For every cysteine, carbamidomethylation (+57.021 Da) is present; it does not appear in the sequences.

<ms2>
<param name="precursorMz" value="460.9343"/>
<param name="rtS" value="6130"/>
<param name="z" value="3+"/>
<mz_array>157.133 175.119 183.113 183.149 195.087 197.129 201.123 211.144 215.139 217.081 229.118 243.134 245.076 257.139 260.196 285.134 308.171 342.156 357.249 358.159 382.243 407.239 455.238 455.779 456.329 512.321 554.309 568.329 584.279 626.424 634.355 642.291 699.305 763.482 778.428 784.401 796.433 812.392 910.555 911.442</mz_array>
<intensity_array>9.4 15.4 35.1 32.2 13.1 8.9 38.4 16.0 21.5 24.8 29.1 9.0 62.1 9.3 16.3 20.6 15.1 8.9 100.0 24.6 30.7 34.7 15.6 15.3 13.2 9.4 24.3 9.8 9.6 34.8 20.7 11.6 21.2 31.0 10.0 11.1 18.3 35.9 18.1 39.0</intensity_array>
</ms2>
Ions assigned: {"183.149": "int(PI-CO)", "195.087": "int(HG)", "197.129": "int(VP)", "201.123": "a2", "211.144": "int(PI)", "215.139": "int(EI-CO)", "217.081": "int(DE-CO)", "229.118": "b2", "243.134": "int(EI)", "245.076": "int(DE)", "257.139": "int(FH-CO)", "260.196": "y2", "285.134": "int(FH)", "308.171": "int(HGI)", "342.156": "int(FHG)", "357.249": "y3", "358.159": "b3", "382.243": "y7²⁺", "407.239": "int(HGIV)", "455.238": "int(IFHG)", "455.779": "y8²⁺", "512.321": "y9²⁺", "568.329": "y10-NH3²⁺", "626.424": "y6", "634.355": "y11²⁺", "763.482": "y7", "784.401": "a7", "812.392": "b7", "910.555": "y8"}
Leading candidate: LDEIFHGIVPIK
Confidence: 0.99
PTMs: none
Formula: C66H105N15O17
Calculated mass: 1379.7813 Da
Share of listed intensity explained: 78%
Backbone bonds with an ion: 9 of 11
Observed mass: 1379.781 Da
Stretches of unproven order: I8-V9, I11-K12

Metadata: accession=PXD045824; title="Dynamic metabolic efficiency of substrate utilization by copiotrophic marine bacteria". The study covers Alteromonas macleodii and Ruegeria pomeroyi DSS-3. Experimental condition: strain: DSS-3; material: cells; medium: acetate. Digestion was done with trypsin. MS instrument: Orbitrap Fusion.